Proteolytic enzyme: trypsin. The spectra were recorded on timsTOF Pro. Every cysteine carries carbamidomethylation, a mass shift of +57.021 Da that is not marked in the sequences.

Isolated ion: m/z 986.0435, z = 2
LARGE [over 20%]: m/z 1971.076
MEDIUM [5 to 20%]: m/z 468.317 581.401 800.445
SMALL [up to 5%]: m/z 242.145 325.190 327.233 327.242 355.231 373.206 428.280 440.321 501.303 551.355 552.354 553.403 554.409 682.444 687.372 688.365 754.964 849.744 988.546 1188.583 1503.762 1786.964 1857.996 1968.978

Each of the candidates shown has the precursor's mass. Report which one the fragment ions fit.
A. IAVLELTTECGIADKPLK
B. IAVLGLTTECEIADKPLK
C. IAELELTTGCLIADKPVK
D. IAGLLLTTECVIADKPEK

Option D, IAGLLLTTECVIADKPEK. For the b and y ions, the match counts are 2 for A, 2 for B, 2 for C and 12 for D.

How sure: 0.99
Peaks accounted for:
- b(4), 355.231
- y(3), 373.206
- a(5), 440.321
- b(5), 468.317
- y(4), 501.303
- a(6), 553.403
- b(6), 581.401
- b(7), 682.444
- y(6), 687.372
- y(7), 800.445
- y(10), 1188.583
- y(13), 1503.762
- y(16), 1786.964
- y(17), 1857.996
- p, 1971.076